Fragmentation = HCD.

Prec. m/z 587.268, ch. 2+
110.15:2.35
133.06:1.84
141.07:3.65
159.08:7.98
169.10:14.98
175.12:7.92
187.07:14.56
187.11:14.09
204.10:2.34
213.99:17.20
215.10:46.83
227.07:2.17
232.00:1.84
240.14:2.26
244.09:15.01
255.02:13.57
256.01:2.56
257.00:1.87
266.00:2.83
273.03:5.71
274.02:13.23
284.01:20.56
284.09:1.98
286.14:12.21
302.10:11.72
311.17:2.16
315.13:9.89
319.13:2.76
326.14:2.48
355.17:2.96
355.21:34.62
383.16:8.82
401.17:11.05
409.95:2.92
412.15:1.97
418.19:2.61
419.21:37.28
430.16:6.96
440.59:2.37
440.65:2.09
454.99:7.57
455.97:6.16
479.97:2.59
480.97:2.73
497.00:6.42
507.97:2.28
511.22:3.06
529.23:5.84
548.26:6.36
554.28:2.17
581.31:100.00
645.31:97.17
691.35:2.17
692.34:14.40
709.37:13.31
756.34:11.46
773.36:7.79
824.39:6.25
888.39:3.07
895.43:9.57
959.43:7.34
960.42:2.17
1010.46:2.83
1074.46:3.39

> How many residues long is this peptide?
Residue count: 10.

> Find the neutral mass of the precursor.
It is 1172.521 Da, since (m/z − 1.00728) × 2 gives that value.

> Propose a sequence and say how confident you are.
VDADQPEPM(ox)R [99%]

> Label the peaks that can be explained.
175.12 y1 | 419.21 y3 | 548.26 y4 | 645.31 y5 | 773.36 y6 | 888.39 y7 | 959.43 y8 | 1074.46 y9 | 215.10 b2 | 286.14 b3 | 401.17 b4 | 529.23 b5 | 355.21 y3-CH4SO | 581.31 y5-CH4SO | 709.37 y6-CH4SO | 756.34 y6-NH3 | 824.39 y7-CH4SO | 895.43 y8-CH4SO | 1010.46 y9-CH4SO | 383.16 b4-H2O | 511.22 b5-H2O | 187.11 a2 | 159.08 int(DA-CO) | 187.07 int(DA) | 244.09 int(DQ) | 302.10 int(DAD) | 315.13 int(ADQ) | 430.16 int(DADQ)

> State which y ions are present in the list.
y1, y3, y4, y5, y6, y7, y8 and y9.

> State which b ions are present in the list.
b2, b3, b4 and b5.